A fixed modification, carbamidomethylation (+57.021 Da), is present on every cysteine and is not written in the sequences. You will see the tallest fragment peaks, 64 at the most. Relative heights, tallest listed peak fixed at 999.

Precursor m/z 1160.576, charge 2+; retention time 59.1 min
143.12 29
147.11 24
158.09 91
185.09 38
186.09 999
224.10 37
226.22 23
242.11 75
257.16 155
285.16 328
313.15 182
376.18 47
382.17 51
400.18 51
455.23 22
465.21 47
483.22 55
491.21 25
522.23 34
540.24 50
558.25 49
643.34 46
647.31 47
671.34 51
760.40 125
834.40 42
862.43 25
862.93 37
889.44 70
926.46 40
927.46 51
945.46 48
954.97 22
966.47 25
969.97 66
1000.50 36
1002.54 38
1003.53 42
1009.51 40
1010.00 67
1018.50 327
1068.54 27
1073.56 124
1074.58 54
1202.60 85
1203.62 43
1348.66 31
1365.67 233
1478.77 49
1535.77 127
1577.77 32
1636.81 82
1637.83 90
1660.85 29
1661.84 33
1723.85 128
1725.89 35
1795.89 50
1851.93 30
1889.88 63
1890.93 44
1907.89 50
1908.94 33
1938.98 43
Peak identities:
- 147.11: y1
- 376.18: y3
- 491.21: y4
- 647.31: y5
- 760.40: y6
- 889.44: y7
- 1002.54: y8
- 1073.56: y9
- 1202.60: y10
- 1365.67: y11
- 1478.77: y12
- 1535.77: y13
- 1636.81: y14
- 1723.85: y15
- 862.43: y15(2+)
- 1851.93: y17
- 926.46: y17(2+)
- 969.97: y18(2+)
- 1018.50: y19(2+)
- 186.09: b2
- 285.16: b3
- 1348.66: y11-NH3
- 1009.51: y19-H2O(2+)
- 1010.00: y19-NH3(2+)
- 158.09: a2
- 257.16: a3
- 185.09: PS internal
- 224.10: PSG-H2O internal
- 242.11: PSG internal
- 313.15: PSGA internal
- 400.18: PSGAS internal
- 862.93: y15(2+) M+1
- 1637.83: y14 M+1
Assignment: (+43.01)-AAVPSGASTGIYEALELRDNDK (very high)
Elemental formula: C98H158N28O37
Calculated mass: 2319.1343 Da
Intensity explained: 76%

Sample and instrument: Origin (species): Homo sapiens. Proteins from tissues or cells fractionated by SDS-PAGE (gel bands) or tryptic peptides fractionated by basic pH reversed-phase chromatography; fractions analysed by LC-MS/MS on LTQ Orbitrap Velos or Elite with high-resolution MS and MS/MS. Recorded for this sample: clinical group: histologically normal; time: adult; material: monocytes; extract: basic reversed-phase peptide fractionation; method: basic reversed-phase fractionation, LTQ Orbitrap Elite; fraction: 08. Proteins were cut into peptides with trypsin. The method of fragmentation was HCD.